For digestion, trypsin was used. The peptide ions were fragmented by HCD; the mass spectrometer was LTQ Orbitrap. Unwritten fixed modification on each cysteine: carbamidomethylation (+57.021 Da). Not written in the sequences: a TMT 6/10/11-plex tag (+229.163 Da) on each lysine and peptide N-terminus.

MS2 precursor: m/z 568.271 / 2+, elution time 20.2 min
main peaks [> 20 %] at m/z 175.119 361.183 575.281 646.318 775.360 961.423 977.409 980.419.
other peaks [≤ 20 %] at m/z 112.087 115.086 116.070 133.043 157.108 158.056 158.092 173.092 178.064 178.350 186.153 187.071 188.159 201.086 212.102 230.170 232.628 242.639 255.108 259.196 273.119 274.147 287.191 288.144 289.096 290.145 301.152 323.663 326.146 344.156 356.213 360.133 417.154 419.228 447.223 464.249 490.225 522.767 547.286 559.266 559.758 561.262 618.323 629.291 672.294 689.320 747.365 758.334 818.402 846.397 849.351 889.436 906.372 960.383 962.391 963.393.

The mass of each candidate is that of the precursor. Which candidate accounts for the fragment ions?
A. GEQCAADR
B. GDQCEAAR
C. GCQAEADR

The answer is GCQAEADR, option C. Matches among the b and y ions: 8 for A, 4 for B and 14 for C.

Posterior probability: 99%
Ions assigned:
175.12: y1
290.15: y2
361.18: y3
490.23: y4
561.26: y5
689.32: y6
849.35: y7
287.19: b1
447.22: b2
575.28: b3
646.32: b4
775.36: b5
846.40: b6
961.42: b7
157.11: y1-H2O
158.09: y1-NH3
273.12: y2-NH3
344.16: y3-NH3
672.29: y6-NH3
629.29: b4-NH3
758.33: b5-NH3
259.20: a1
419.23: a2
547.29: a3
618.32: a4
747.37: a5
818.40: a6
559.27: precursor-H2O^2
559.76: precursor-NH3^2
173.09: internal AE-CO
187.07: internal AD
201.09: internal AE
289.10: internal CQ
360.13: internal CQA
112.09: imm(R-NH3)
133.04: imm(C(cam))
230.17: intact tag